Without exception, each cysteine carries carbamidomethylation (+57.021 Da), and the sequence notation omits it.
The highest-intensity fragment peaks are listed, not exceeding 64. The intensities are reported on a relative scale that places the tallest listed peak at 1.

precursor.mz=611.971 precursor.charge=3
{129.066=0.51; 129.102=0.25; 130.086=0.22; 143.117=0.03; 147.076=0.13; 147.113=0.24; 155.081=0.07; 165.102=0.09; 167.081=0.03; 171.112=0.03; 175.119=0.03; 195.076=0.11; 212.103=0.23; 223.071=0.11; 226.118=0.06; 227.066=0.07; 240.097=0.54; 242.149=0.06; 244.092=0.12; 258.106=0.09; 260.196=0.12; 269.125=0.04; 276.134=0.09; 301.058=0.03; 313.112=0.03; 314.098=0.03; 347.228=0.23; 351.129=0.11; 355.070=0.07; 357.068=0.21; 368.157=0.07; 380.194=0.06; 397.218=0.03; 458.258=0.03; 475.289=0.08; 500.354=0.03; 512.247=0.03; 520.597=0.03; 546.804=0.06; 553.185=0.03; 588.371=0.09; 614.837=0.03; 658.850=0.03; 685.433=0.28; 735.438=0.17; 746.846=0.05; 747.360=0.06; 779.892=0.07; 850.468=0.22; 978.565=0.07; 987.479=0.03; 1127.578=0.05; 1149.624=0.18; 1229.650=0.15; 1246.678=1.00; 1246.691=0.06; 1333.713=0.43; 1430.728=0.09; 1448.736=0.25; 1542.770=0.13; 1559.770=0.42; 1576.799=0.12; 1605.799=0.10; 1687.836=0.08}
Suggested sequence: EQQDSPGNKDFLQSLK
Chance of being right: 0.99
Other possibilities: nothing close
Molecular formula: C78H124N22O29; Theoretical neutral mass: 1832.8905 Da; Bond coverage: 14 of 15; Precursor neutral mass: 1832.891 Da
Fragment annotation:
129.102: y1-H2O
130.086: y1-NH3
147.113: y1
155.081: internal-PG
240.097: b2-H2O
242.149: internal-LQ
244.092: internal-QD
258.106: b2
260.196: y2
269.125: internal-PGN
347.228: y3
368.157: b3-H2O
397.218: internal-PGNK
458.258: y4-NH3
475.289: y4
512.247: internal-PGNKD
546.804: y9^2
588.371: y5
614.837: y11-H2O^2
658.850: y12-NH3^2
735.438: y6
779.892: y14-H2O^2
850.468: y7
978.565: y8
1149.624: y10
1229.650: y11-NH3
1246.678: y11
1333.713: y12
1430.728: y13-H2O
1448.736: y13
1559.770: y14-NH3
1576.799: y14
1687.836: y15-NH3

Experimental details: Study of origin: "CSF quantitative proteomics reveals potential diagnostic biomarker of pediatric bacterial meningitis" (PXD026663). Species: Homo sapiens. Sample details: material: cerebrospinal fluid. Digestion protease: trypsin. The mass spectrometer was Q Exactive. Multiply charged fragments may be listed at their singly charged m/z, since the data were charge-deconvoluted.